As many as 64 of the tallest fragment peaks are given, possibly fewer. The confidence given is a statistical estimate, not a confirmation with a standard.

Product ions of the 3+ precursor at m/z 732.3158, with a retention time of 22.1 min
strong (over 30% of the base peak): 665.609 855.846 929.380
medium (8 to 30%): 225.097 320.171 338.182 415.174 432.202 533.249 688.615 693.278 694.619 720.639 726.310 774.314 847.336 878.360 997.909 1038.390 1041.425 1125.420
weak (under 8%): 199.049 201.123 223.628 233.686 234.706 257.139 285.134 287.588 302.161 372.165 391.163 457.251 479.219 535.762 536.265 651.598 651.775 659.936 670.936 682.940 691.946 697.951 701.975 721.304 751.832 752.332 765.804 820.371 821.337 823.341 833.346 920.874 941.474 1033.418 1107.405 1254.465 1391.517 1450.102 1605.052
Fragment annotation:
432.202,y3 +PC(cam)R
533.249,y4 +T
693.278,y5 +C(cam)
821.337,y6 +Q
878.360,y7 +G
1038.390,y8 +C(cam)
1125.420,y9 +S
1254.465,y10 +E
1391.517,y11 +H
774.314,y12^2+ +R
855.846,y13^2+ +Y
929.380,y14^2+ +F
997.909,y15^2+ +H
665.609,y15^3+
1041.425,y16^2+ +S
694.619,y16^3+
201.123,b2 +LS
338.182,b3 +H
941.474,b7
535.762,b8^2+ +E
751.832,b12^2+
415.174,y3-NH3
1107.405,y9-H2O
765.804,y12-NH3^2+
847.336,y13-NH3^2+
920.874,y14-NH3^2+
320.171,b3-H2O
823.341,b13-NH3^2+
726.310,prec-H2O^3+
225.097,internal SH
257.139,internal HF-CO
285.134,internal HF
372.165,internal SHF
536.265,b8^2+ isotope
752.332,b12^2+ isotope
Proposed peptides:
- LSHFYRHESC(cam)GQC(cam)TPC(cam)R (high, 99%)
Modified residues: carbamidomethylation on C10, carbamidomethylation on C13 and carbamidomethylation on C16
Molecular formula: C90H135N31O28S3
Calculated monoisotopic mass: 2193.9255 Da
Precursor mass error: +0.0 ppm
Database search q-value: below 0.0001
Source protein: NADH dehydrogenase [ubiquinone] flavoprotein 1, mitochondrial (CTHT_0040970, G0SA46)
Residues: 396-412
Observed mass: 2193.926 Da

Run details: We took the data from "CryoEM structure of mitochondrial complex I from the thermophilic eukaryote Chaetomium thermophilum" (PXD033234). This one is from Thermochaetoides thermophila. The proteins had been digested by trypsin. Precursors were fragmented using HCD; instrument: Orbitrap Fusion Lumos.